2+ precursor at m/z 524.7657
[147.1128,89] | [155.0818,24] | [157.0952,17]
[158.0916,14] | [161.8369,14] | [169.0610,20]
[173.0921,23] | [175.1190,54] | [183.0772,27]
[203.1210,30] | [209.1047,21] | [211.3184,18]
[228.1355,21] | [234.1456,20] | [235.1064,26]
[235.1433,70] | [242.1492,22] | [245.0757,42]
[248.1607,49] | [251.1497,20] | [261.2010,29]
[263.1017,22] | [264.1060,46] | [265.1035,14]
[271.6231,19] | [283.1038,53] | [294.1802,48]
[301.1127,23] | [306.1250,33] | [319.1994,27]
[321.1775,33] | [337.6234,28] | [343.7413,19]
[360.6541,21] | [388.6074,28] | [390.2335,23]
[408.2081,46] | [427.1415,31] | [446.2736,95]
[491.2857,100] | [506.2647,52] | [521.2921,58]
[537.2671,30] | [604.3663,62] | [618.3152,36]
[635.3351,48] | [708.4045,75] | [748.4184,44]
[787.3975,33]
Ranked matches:
- EGNLNLSSSK	99%
Theoretical neutral mass: 1047.5197 Da
Matched intensity: 24%
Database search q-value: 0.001
Protein: (thale cress) hypothetical protein (At5g58950, A0A178UNT9)
Location: 473-482
Measured neutral mass: 1047.517 Da
Assigned peaks:
* 147.1128 = y1
* 234.1456 = y2
* 321.1775 = y3
* 408.2081 = y4
* 521.2921 = y5
* 635.3351 = y6
* 748.4184 = y7
* 301.1127 = b3
* 169.0610 = b2-H2O
* 283.1038 = b3-H2O

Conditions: The sample was sourced from Arabidopsis thaliana. AP-MS: IgG magnetic bead purification of GSrhino baits, on-bead Trypsin/Lys-C digest. PL-MS: TurboID biotinylation, streptavidin enrichment under denaturing conditions, on-bead digest plus acid elution. Nano-LC on 50 cm µPAC C18 column, Q Exactive DDA top5, positive mode. Sample conditions: strain: PSB-D cell culture; material: cell suspension culture cells. Digestion enzyme: trypsin. For these measurements the instrument was Q Exactive.